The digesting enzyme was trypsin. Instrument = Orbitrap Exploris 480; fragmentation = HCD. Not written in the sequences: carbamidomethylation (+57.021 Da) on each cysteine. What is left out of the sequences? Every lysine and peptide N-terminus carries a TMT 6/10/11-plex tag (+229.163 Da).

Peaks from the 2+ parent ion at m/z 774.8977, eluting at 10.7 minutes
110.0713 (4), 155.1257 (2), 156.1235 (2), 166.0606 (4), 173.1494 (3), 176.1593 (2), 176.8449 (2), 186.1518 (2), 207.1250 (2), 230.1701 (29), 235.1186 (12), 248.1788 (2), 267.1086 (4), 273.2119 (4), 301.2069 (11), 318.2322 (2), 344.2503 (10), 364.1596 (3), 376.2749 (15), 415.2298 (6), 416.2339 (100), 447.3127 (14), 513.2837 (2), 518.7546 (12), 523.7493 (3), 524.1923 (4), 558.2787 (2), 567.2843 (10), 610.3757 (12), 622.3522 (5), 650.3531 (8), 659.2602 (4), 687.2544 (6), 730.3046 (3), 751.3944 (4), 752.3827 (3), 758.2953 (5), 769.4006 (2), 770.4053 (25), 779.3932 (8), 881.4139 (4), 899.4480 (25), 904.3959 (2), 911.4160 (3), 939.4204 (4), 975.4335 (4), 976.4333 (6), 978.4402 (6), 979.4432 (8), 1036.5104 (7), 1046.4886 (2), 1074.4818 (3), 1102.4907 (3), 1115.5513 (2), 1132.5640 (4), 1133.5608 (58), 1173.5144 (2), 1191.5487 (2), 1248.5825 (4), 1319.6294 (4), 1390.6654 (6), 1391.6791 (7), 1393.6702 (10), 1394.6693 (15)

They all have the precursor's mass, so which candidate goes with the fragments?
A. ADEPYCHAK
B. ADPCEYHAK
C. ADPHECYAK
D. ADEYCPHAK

C
Tally of matched b and y ions: 9 for A, 12 for B, 18 for C and 9 for D.

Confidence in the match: 0.99
Fragment assignments: 110.07 Imm-H, 207.13 internal PH-CO, 230.17 intact tag, 235.12 internal PH, 267.11 internal HE, 273.21 a1+, 301.21 b1+, 364.16 internal PHE, 376.27 y1+, 416.23 b2+, 447.31 y2+, 513.28 b3+, 518.75 y6++, 524.19 internal PHEC, 558.28 y7-H2O++, 567.28 y7++, 610.38 y3+, 622.35 a4+, 650.35 b4+, 687.25 internal PHECY, 751.39 a5+, 758.30 internal PHECYA, 770.41 y4+, 779.39 b5+, 899.45 y5+, 939.42 b6+, 1036.51 y6+, 1074.48 a7+, 1102.49 b7+, 1115.55 y7-H2O+, 1133.56 y7+, 1173.51 b8+, 1248.58 y8+